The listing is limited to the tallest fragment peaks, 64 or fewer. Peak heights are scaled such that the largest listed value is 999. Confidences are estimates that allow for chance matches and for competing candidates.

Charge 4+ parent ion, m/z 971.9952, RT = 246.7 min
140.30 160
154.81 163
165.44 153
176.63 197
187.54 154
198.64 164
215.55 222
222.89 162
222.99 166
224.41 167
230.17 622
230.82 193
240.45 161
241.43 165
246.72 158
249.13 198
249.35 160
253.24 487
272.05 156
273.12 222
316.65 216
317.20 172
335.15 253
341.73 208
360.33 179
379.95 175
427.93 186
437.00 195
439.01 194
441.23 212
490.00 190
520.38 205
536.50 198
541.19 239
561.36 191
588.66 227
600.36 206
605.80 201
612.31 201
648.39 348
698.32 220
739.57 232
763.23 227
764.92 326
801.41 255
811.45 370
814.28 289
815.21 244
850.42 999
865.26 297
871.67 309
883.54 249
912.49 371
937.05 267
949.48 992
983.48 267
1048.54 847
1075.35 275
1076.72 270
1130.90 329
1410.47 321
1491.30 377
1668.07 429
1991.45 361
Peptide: [TMT6plex]-SPFSSDVVISTETSGQLMDFTSVSQLTYSGQK[TMT6plex]
Estimated probability: 90%
Molecular formula: C164[13C]8H272N38[15N]2O59S | Monoisotopic mass: 3883.9443 Da | Error: +1.9 ppm | Explained intensity: 29% | Bond coverage: 8 of 31 | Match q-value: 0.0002 | Species: Mytilus galloprovincialis
Peak identities:
mz,ion
561.36,y(3)
648.39,y(4)
811.45,y(5)
912.49,y(6)
317.20,b(1)
850.42,b(6)
949.48,b(7)
1048.54,b(8)
273.12,SGQ internal
230.17,whole tag

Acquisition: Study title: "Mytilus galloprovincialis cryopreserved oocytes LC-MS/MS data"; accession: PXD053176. The sample analysed here came from Mytilus galloprovincialis. Experimental condition: material: oocytes; multiplexed conditions: seawater control, DMSO 1.5 M, ethylene glycol 1.5 M, each cryoprotectant with flash freezing or monitored slow freezing; fraction: 6. The digestion used trypsin. Instrument used: LTQ Orbitrap Elite.